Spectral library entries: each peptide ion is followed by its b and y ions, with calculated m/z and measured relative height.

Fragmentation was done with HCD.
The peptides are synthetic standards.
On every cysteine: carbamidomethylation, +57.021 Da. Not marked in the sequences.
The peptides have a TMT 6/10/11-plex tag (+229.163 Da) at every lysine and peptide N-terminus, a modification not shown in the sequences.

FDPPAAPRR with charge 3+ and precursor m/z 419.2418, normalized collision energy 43
- 175.119 57% "y1"
- 214.640 3% "y3^2+"
- 250.159 2% "y4^2+"
- 285.677 2% "y5^2+"
- 334.204 44% "y6^2+"
- 377.239 30% "b1"
- 382.730 11% "y7^2+"
- 428.273 8% "y3"
- 492.266 100% "b2"
- 499.310 4% "y4"
- 570.347 7% "y5"
- 589.318 11% "b3"
- 667.400 10% "y6"
- 764.453 1% "y7"

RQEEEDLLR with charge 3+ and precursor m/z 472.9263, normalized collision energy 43
- 175.119 49% "y1"
- 193.639 6% "b1^2+"
- 257.669 2% "b2^2+"
- 288.203 13% "y2"
- 322.190 7% "b3^2+"
- 386.271 9% "b1"
- 386.711 11% "b4^2+"
- 401.287 30% "y3"
- 451.232 14% "b5^2+"
- 508.746 100% "b6^2+"
- 516.314 14% "y4"
- 565.288 5% "b7^2+"
- 621.830 2% "b8^2+"
- 645.357 10% "y5"
- 774.399 5% "y6"
- 901.458 1% "b5"
- 903.442 2% "y7"
- 1016.485 7% "b6"
- 1031.500 2% "y8"

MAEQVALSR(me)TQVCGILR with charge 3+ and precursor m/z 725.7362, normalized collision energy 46
- 175.119 100% "y1"
- 288.203 11% "y2"
- 359.207 41% "y6^2+"
- 361.211 36% "b1"
- 401.287 2% "y3"
- 432.248 35% "b2"
- 458.309 11% "y4"
- 561.290 60% "b3"
- 618.339 15% "y5"
- 665.871 3% "b10^2+"
- 689.349 74% "b4"
- 717.408 11% "y6"
- 729.900 10% "b11^2+"
- 779.435 4% "b12^2+"
- 788.417 24% "b5"
- 807.959 3% "y14^2+"
- 845.466 14% "y7"
- 859.455 23% "b6"
- 887.961 3% "b14^2+"
- 946.514 15% "y8"
- 972.539 5% "b7"
- 1059.571 3% "b8"

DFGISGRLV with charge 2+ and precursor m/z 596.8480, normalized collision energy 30
- 118.086 8% "y1"
- 231.170 21% "y2"
- 345.197 75% "b1"
- 481.766 100% "b7^2+"
- 492.266 14% "b2"
- 531.325 12% "y5"
- 538.309 34% "b8^2+"
- 549.287 14% "b3"
- 662.371 43% "b4"
- 701.430 22% "y7"
- 749.403 17% "b5"
- 806.425 9% "b6"
- 848.499 53% "y8"

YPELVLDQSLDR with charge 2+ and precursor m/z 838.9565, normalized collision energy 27
- 175.119 39% "y1"
- 290.146 1% "y2"
- 393.234 100% "b1"
- 490.262 3% "y4"
- 618.321 45% "y5"
- 619.329 22% "b3"
- 642.843 4% "y11^2+"
- 732.413 5% "b4"
- 733.348 3% "y6"
- 831.481 10% "b5"
- 846.432 1% "y7"
- 944.565 3% "b6"
- 945.500 3% "y8"
- 1058.584 4% "y9"
- 1059.592 19% "b7"
- 1187.627 2% "y10"
- 1284.679 25% "y11"
- 1502.794 4% "b11"

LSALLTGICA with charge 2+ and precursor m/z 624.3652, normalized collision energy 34
- 250.086 100% "y2"
- 343.254 4% "b1"
- 363.170 3% "y3"
- 420.191 1% "y4"
- 430.286 4% "b2"
- 501.323 17% "b3"
- 521.239 3% "y5"
- 614.407 58% "b4"
- 727.492 41% "b5"
- 828.539 25% "b6"
- 885.561 100% "b7"
- 998.645 38% "b8"

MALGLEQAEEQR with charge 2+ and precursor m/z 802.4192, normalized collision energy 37
- 175.119 74% "y1"
- 303.178 81% "y2"
- 361.211 100% "b1"
- 432.248 98% "b2"
- 545.332 54% "b3"
- 561.263 9% "y4"
- 602.353 81% "b4"
- 632.300 14% "y5"
- 715.437 59% "b5"
- 760.358 30% "y6"
- 844.480 65% "b6"
- 889.401 16% "y7"
- 972.539 34% "b7"
- 1002.485 10% "y8"
- 1043.576 18% "b8"
- 1059.506 58% "y9"
- 1172.618 53% "b9"
- 1243.628 52% "y11"
- 1301.661 13% "b10"

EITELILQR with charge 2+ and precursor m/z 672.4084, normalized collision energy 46
- 175.119 36% "y1"
- 303.178 7% "y2"
- 359.213 40% "b1"
- 416.262 5% "y3"
- 472.297 18% "b2"
- 529.346 5% "y4"
- 573.345 19% "b3"
- 642.430 16% "y5"
- 702.387 100% "b4"
- 771.472 8% "y6"
- 815.471 47% "b5"
- 872.520 7% "y7"
- 928.555 11% "b6"
- 985.604 13% "y8"